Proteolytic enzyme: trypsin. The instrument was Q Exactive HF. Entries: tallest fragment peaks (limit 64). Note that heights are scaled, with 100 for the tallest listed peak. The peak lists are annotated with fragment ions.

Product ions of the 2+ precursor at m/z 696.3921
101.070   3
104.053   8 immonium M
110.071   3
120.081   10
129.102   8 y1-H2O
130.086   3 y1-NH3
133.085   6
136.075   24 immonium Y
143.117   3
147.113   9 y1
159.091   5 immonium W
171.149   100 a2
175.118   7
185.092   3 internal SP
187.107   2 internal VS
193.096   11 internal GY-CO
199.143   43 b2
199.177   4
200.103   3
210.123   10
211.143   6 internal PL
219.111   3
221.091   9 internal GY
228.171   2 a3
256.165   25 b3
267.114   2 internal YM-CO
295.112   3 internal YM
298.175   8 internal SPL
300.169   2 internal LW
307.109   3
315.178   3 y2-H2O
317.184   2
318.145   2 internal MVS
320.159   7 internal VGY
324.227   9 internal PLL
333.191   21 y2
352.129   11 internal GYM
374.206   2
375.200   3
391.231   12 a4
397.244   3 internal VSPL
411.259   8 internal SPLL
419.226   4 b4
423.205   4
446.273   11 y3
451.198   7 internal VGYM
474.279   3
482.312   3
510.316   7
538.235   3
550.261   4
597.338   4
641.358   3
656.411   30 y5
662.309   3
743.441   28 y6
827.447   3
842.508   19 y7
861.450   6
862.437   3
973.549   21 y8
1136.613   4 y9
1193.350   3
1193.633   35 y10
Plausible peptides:
1. VVGYMVSPLLWK 0.99
PTMs: none
Error: +1.0 ppm
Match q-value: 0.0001
Measured neutral mass: 1390.770 Da
Order not shown by the fragments: P8-L9